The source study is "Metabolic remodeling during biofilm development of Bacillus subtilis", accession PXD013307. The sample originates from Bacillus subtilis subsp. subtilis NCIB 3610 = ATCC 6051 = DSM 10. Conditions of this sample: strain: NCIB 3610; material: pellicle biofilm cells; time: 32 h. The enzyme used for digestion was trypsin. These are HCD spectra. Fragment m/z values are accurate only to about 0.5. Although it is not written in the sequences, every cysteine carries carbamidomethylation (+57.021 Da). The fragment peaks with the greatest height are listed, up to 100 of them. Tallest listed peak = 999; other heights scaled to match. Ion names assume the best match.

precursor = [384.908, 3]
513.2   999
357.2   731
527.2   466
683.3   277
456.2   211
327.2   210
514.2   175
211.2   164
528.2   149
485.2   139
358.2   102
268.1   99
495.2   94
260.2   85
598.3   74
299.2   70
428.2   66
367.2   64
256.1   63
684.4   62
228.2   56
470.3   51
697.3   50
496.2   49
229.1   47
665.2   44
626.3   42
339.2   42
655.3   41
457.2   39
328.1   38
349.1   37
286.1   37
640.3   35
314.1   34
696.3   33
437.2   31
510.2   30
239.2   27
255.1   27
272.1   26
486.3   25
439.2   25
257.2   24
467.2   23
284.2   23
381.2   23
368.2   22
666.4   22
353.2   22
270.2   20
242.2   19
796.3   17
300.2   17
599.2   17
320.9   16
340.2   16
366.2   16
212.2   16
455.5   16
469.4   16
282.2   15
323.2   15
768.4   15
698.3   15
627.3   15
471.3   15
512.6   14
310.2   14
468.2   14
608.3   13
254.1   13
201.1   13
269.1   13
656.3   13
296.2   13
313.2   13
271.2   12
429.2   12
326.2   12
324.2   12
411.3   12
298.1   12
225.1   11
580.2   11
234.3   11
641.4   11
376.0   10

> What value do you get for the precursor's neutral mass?
1151.702 Da, obtained as 3 × (m/z − 1.00728).

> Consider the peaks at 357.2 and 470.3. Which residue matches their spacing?
The residue mass of leucine or isoleucine (L/I) is 113.1, which matches the gap of 113.1.

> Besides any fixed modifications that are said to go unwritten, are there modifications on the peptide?
No.

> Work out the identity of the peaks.
260.2 [y2+] | 357.2 [y3+] | 470.3 [y4+] | 527.2 [y5+] | 256.1 [b2+] | 327.2 [b3+] | 456.2 [b4+] | 513.2 [b5+] | 626.3 [b6+] | 683.3 [b7+] | 339.2 [y3-H2O+] | 439.2 [b4-NH3+] | 228.2 [a2+] | 299.2 [a3+] | 485.2 [a5+] | 495.2 [b5-H2O+ or b10-NH3++] | 358.2 [y3+ M+1] | 457.2 [b4+ M+1] | 471.3 [y4+ M+1] | 514.2 [b5+ M+1] | 528.2 [y5+ M+1] | 627.3 [b6+ M+1] | 684.4 [b7+ M+1]

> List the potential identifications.
RVAEGLGLPIK (99%)

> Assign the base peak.
m/z 513.2, ion b5+, the first 5 residues (RVAEG), charge 1+.

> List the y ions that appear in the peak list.
y2, y3, y4 and y5.